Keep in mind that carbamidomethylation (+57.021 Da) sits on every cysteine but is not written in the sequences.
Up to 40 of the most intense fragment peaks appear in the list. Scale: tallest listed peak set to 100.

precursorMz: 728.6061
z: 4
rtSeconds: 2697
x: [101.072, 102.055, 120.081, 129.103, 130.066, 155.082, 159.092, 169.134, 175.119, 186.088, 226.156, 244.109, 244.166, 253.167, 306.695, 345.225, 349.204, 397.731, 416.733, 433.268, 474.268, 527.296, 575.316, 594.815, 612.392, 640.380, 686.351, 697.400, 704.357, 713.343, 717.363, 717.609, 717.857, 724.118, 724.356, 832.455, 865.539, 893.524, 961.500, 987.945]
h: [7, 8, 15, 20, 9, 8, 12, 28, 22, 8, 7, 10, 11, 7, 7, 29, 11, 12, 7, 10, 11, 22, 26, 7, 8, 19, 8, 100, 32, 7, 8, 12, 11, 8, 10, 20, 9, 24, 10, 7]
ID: LREQLGPVTQEFWDNLEKETEGLR with an aluminium ion in place of three protons (+23.958 Da) (unlocalised) [90%]
Protein match: Apolipoprotein A-I (APOA1, P02647)
Measured neutral mass: 2910.395 Da
Ion assignments:
ion	m/z
imm(Q)	101.072
imm(E)	102.055
imm(F)	120.081
int. GP	155.082
imm(W)	159.092
y1+	175.119
b2-NH3+	253.167
y3+	345.225
b6++	349.204
b7++	397.731
y7++	416.733
y4+	474.268
b4+	527.296
y5+	575.316
y10++	594.815
b5+	640.380
y6-H2O+	686.351
b6+	697.400
y6+	704.357
precursor-NH3++++	724.356
y7+	832.455
b8+	893.524
y8+	961.500

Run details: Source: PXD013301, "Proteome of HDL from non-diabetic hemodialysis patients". Sample source (organism): Homo sapiens. The study characterises the protein composition of HDL particles isolated from plasma of non-diabetic hemodialysis patients and compares it with HDL from healthy potential kidney donors. Label-free quantification identifies HDL proteins that are more or less abundant in hemodialysis patients. Cleaved with trypsin. Data were collected on Q Exactive.